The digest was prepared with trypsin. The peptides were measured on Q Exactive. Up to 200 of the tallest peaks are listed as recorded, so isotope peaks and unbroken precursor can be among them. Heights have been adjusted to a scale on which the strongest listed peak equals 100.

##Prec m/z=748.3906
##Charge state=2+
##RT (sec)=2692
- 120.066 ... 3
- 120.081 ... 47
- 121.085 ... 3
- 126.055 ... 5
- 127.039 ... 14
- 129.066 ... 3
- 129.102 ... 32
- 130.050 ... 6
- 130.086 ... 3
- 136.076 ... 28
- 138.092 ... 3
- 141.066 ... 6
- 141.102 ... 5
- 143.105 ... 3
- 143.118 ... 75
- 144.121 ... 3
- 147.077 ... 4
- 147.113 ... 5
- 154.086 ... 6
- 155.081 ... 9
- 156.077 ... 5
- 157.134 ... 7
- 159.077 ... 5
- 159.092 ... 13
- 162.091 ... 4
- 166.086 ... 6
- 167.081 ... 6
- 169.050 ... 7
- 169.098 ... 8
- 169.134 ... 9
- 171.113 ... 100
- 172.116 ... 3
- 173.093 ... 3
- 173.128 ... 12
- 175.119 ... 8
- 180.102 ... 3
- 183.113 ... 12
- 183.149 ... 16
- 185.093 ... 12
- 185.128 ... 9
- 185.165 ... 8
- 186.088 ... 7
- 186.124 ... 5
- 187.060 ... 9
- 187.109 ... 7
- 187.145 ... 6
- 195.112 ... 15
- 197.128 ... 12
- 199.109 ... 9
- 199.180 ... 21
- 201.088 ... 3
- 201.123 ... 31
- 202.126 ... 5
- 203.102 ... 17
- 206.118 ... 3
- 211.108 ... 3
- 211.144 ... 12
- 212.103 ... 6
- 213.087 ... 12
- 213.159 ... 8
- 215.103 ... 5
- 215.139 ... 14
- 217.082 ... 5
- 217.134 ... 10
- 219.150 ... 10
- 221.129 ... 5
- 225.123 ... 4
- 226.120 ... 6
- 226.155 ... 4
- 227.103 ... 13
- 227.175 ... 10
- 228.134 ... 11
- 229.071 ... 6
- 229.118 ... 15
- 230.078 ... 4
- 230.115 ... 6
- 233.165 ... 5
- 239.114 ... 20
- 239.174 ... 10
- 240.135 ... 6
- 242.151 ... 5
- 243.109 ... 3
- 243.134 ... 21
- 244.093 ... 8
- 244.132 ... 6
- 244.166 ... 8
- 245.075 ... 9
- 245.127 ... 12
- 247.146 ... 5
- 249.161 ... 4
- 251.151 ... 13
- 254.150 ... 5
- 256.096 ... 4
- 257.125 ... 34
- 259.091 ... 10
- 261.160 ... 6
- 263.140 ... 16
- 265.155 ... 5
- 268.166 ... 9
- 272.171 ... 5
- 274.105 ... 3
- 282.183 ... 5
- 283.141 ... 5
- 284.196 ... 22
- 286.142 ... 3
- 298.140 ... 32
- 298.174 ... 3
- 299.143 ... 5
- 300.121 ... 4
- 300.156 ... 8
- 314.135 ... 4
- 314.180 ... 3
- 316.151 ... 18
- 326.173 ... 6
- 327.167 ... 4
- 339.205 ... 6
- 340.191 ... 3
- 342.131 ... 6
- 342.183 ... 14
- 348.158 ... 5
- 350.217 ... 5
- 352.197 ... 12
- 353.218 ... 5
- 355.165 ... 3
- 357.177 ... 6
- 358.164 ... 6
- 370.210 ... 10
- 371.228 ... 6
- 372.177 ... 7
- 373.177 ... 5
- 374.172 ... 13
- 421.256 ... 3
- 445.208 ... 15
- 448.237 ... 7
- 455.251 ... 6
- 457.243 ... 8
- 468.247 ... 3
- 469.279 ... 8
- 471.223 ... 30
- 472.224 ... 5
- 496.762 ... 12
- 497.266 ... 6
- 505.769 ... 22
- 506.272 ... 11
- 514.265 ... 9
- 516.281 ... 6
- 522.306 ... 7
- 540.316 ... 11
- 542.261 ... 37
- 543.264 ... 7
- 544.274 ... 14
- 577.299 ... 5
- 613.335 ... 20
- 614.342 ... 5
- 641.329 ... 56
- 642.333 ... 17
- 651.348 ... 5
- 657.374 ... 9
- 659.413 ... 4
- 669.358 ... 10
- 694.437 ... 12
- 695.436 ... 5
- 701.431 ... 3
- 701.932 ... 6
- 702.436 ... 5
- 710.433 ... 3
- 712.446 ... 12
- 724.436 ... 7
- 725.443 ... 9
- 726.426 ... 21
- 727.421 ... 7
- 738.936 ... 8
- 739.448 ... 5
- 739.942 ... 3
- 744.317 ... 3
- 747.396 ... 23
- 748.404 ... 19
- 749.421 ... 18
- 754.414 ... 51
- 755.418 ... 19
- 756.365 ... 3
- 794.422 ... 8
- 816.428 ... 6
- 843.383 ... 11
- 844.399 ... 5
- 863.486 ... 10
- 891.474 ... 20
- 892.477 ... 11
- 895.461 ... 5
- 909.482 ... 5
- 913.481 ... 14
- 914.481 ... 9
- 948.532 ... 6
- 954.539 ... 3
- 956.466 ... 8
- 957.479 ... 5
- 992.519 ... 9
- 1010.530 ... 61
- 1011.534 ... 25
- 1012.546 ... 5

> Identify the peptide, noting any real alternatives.
AVISDPPFEAVLHT
Chance of being right: 99%

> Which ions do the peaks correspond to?
120.066,y(1)
120.081,imm. F
121.085,imm. F isotope
143.118,a(2)
144.121,a(2) isotope
171.113,b(2)
172.116,b(2) isotope
239.114,y(2)-H2O
257.125,y(2)
284.196,b(3)
298.140,internal ISD-H2O
299.143,internal ISD-H2O isotope
300.121,internal SDP
300.156,internal EAV
316.151,internal ISD
342.183,internal PPF
348.158,internal FEA
350.217,internal VLH
352.197,y(3)-H2O
353.218,b(4)-H2O
370.210,y(3)
371.228,b(4)
374.172,internal PFE
421.256,internal AVLH
445.208,internal PFEA
448.237,y(8)-H2O 2+
457.243,y(8) 2+
468.247,b(5)-H2O
469.279,y(4)
471.223,internal PPFE
472.224,internal PPFE isotope
496.762,y(9)-H2O 2+
497.266,y(9)-H2O 2+ isotope
505.769,y(9) 2+
506.272,y(9) 2+ isotope
522.306,y(5)-H2O
540.316,y(5)
542.261,internal PPFEA
543.264,internal PPFEA isotope
544.274,internal PFEAV
641.329,internal PPFEAV
642.333,internal PPFEAV isotope
651.348,y(6)-H2O
669.358,y(6)
816.428,y(7)
895.461,y(8)-H2O
913.481,y(8)
914.481,y(8) isotope
956.466,b(9)
992.519,y(9)-H2O
1010.530,y(9)
1011.534,y(9) isotope
1012.546,y(9) 2nd isotope

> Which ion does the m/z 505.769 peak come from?
That peak, m/z 505.769, is y(9) 2+: the last 9 residues (PPFEAVLHT), charge 2+.

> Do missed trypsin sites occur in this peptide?
None present.

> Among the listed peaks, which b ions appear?
b2, b3, b4 and b9.